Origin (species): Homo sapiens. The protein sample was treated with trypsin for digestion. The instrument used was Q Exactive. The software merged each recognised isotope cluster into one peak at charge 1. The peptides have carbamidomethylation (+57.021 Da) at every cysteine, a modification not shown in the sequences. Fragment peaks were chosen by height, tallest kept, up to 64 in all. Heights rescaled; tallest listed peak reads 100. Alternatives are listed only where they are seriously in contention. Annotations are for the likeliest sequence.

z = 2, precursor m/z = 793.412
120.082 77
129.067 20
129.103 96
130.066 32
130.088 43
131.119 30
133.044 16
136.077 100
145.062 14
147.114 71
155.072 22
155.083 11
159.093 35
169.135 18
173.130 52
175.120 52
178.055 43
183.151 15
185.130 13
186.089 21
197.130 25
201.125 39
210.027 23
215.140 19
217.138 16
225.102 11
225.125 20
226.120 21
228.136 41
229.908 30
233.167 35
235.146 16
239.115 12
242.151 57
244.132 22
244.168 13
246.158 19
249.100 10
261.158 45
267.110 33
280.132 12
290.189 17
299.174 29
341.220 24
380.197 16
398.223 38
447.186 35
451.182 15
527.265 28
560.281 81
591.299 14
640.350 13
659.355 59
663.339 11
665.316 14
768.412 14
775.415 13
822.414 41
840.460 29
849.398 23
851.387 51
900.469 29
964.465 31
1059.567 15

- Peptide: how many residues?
  A total of 13 residues.

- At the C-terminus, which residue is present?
  Lysine (K)

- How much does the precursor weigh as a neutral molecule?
  1584.809 Da, found by subtracting 1.00728 from the m/z and multiplying the difference by 2.

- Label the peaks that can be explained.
  m/z 147.11: y1 +K
m/z 591.30: y5
m/z 1059.57: y9
m/z 261.16: b2 +FL
m/z 398.22: b3 +H
m/z 527.27: b4 +E
m/z 640.35: b5 +I
m/z 768.41: b6 +Q
m/z 663.34: b11++
m/z 129.10: y1-H2O
m/z 130.09: y1-NH3
m/z 244.13: y2-NH3
m/z 233.17: a2
m/z 380.20: int. LHE
m/z 120.08: immonium F
m/z 133.04: immonium C(cam)

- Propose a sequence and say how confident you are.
  1) FLHEIQLNCAVNK | almost certain

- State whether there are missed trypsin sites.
  Zero.